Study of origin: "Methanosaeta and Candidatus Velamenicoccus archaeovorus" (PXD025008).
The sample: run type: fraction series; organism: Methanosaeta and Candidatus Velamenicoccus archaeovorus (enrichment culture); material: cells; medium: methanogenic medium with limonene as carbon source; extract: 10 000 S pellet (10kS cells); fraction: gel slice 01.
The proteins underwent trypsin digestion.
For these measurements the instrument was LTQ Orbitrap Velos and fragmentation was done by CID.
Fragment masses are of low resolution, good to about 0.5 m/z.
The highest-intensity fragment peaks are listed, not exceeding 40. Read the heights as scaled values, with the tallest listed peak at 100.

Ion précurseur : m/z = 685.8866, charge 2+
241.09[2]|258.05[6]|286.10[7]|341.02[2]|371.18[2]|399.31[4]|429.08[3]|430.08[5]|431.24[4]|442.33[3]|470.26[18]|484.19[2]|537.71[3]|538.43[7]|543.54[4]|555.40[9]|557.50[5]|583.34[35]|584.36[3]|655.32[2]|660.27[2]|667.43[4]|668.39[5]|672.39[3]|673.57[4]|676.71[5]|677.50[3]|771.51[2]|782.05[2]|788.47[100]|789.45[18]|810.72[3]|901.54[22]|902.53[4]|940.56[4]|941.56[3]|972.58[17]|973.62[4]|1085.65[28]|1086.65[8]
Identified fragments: 286.10 (b2) | 399.31 (b3) | 442.33 (a4) | 470.26 (b4) | 543.54 (y10++) | 555.40 (a5) | 583.34 (b5) | 584.36 (b5 13C) | 771.51 (y7-NH3) | 788.47 (y7) | 789.45 (y7 13C) | 901.54 (y8) | 902.53 (y8 13C) | 972.58 (y9) | 973.62 (y9 13C) | 1085.65 (y10) | 1086.65 (y10 13C)
Possible sequences:
  WVLAIPEQSSIK - 90%
Modified residues: none
Calculated mass: 1369.7606 Da
Error: -1.4 ppm
Bond coverage: 4 of 11
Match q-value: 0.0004
Neutral mass: 1369.759 Da
Order not shown by the fragments: W1-V2, P6-K12